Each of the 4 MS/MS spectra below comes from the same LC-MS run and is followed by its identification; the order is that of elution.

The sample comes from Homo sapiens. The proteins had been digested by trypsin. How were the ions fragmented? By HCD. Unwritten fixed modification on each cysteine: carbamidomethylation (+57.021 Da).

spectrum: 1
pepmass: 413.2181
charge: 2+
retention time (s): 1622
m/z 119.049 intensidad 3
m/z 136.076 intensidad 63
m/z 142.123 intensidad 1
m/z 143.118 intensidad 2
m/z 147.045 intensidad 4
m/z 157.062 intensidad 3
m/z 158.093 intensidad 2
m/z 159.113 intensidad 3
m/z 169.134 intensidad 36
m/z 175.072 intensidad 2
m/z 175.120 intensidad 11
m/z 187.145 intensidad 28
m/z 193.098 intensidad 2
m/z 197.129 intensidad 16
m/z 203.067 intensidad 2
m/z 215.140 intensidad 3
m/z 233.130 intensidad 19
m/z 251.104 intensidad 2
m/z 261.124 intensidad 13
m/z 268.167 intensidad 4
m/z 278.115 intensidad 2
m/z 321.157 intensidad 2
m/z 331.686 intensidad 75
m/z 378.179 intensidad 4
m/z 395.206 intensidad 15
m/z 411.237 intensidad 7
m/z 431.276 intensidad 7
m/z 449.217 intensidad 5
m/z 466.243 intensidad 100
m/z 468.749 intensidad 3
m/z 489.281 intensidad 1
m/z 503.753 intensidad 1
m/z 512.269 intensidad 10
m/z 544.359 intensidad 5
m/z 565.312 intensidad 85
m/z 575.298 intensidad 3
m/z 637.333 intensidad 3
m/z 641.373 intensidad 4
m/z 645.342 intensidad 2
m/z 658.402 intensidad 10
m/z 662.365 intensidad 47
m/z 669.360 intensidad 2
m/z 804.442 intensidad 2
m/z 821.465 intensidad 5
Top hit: YPVAGYR
Reliability: 0.99
Peak identities:
466.243,y4+
565.312,y5+
331.686,y6++
136.076,immonium Y
662.365,y6+
169.134,int(PV-CO)
233.130,a2+
197.129,int(PV)
395.206,y3+
261.124,b2+
175.120,y1+
449.217,y4-NH3+
268.167,int(PVA)
378.179,y3-NH3+
158.093,y1-NH3+
645.342,y6-NH3+
321.157,y2-NH3+

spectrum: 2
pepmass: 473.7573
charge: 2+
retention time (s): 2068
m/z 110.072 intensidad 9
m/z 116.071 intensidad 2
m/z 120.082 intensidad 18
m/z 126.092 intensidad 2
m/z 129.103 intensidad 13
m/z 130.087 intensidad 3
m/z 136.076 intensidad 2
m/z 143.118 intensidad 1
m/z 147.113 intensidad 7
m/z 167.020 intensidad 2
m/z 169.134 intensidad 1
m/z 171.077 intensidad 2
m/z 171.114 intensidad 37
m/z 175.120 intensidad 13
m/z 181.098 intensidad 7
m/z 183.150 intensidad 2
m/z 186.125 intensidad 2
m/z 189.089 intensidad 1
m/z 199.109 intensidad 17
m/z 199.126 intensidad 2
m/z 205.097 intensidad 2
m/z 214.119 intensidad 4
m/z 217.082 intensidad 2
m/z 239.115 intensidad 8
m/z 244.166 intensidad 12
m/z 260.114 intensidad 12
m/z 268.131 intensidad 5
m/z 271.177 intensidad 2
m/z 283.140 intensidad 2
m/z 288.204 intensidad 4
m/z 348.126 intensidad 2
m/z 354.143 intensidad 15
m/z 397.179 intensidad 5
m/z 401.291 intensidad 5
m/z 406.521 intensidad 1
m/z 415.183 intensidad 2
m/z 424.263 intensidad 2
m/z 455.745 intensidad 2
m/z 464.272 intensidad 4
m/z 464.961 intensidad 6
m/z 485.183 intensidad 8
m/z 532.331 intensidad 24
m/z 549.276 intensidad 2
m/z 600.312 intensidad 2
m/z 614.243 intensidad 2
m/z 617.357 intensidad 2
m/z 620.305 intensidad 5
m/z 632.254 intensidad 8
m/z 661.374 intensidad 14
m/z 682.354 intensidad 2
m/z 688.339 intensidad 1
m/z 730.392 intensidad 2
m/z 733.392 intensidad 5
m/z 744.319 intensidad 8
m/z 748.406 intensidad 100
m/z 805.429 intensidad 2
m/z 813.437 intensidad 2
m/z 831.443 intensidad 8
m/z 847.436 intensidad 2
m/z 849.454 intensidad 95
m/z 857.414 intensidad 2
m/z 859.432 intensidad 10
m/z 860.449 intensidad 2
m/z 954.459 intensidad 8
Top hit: PTSEMLLR
Reliability: 0.99
Peak identities:
748.406,y6+
849.454,y7+
171.114,a2+
532.331,y4+
199.109,b2+
661.374,y5+
175.120,y1+
831.443,y7-H2O+
181.098,b2-H2O+
268.131,b3-H2O+
401.291,y3+
288.204,y2+
348.126,int(SEM)
271.177,y2-NH3+
415.183,b4+
171.077,int(TS-H2O)
730.392,y6-H2O+
217.082,int(SE)
189.089,int(TS)

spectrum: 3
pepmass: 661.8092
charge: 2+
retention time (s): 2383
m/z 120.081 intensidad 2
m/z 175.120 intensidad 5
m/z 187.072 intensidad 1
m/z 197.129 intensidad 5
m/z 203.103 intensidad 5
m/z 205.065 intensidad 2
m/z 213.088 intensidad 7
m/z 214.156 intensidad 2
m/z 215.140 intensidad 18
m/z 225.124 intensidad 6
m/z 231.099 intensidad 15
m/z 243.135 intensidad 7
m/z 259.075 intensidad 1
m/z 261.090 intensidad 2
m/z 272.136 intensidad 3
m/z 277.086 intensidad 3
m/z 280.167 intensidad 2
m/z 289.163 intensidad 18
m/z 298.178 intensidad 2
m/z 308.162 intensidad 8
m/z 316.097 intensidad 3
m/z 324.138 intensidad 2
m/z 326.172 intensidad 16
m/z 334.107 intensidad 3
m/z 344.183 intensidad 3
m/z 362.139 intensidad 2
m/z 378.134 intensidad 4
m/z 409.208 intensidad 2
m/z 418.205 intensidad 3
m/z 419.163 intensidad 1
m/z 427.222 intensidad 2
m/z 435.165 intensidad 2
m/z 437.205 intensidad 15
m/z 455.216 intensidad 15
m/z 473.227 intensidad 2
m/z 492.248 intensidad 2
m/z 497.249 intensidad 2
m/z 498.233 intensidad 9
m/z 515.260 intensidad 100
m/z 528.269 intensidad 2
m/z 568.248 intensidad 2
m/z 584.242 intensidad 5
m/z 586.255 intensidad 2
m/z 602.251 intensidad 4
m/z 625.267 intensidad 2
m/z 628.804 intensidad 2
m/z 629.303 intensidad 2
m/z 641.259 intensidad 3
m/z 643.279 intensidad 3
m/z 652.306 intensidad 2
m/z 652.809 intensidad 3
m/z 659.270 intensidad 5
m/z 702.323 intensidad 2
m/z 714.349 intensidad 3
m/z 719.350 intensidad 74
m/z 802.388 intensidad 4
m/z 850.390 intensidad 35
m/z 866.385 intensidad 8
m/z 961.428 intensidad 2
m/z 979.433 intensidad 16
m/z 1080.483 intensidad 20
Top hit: Q[+0.9840]LTEMGFPENR
Reliability: 0.99
Peak identities:
515.260,y4+
719.350,y6+
850.390,y7+
1080.483,y9+
289.163,y2+
215.140,a2+
979.433,y8+
326.172,b3-H2O+
231.099,int(TE)
455.216,b4-H2O+
498.233,y4-NH3+
213.088,int(TE-H2O)
243.135,b2+
225.124,b2-H2O+
175.120,y1+
203.103,int(TE-CO)
652.809,precursor-H2O++
418.205,y3+
643.279,b6-H2O+
272.136,y2-NH3+
344.183,b3+
473.227,b4+
120.081,immonium F
961.428,y8-H2O+
702.323,y6-NH3+
586.255,b5-H2O+
362.139,int(TEM)
497.249,y4-H2O+
261.090,int(EM)
419.163,int(TEMG)

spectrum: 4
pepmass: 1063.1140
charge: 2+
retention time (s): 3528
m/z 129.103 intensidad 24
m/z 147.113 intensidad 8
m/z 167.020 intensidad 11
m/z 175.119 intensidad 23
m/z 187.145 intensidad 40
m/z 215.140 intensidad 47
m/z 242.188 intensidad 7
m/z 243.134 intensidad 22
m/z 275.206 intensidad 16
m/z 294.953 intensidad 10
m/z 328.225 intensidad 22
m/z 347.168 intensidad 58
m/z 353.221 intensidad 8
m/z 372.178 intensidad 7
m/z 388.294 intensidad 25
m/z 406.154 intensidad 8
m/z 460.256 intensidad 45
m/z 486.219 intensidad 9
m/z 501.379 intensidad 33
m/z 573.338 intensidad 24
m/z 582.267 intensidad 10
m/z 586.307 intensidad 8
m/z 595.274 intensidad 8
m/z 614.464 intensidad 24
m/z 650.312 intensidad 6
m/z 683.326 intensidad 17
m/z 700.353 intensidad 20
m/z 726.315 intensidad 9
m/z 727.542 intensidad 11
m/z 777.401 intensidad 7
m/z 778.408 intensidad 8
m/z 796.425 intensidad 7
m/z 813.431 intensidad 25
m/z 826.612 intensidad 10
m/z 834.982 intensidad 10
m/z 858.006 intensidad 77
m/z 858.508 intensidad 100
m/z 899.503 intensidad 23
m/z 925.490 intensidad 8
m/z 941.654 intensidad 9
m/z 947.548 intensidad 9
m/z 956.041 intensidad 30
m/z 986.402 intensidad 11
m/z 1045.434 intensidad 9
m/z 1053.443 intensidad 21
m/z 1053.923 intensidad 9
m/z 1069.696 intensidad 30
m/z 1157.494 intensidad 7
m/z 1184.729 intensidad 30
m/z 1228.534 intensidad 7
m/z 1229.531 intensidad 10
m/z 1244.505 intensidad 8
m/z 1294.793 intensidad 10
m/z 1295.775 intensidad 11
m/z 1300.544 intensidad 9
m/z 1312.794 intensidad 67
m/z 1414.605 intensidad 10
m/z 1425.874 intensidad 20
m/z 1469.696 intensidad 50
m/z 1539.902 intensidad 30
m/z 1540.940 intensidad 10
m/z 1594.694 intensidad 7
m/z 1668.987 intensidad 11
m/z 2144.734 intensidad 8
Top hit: TILEENIQDQDVLLLIKK
Reliability: 0.99
Peak identities:
1312.794,y11+
215.140,b2+
187.145,a2+
501.379,y4+
1069.696,y9+
956.041,y16++
1539.902,y13+
1184.729,y10+
813.431,b7+
388.294,y3+
614.464,y5+
129.103,y1-H2O+
899.503,y15++
243.134,int(LE)
328.225,b3+
1425.874,y12+
700.353,b6+
683.326,b6-NH3+
275.206,y2+
1295.775,y11-NH3+
727.542,y6+
826.612,y7+
834.982,y14++
1294.793,y11-H2O+
486.219,int(LEEN)
947.548,y16-NH3++
941.654,y8+
147.113,y1+
586.307,b5+
242.188,int(IK)
372.178,int(LEE)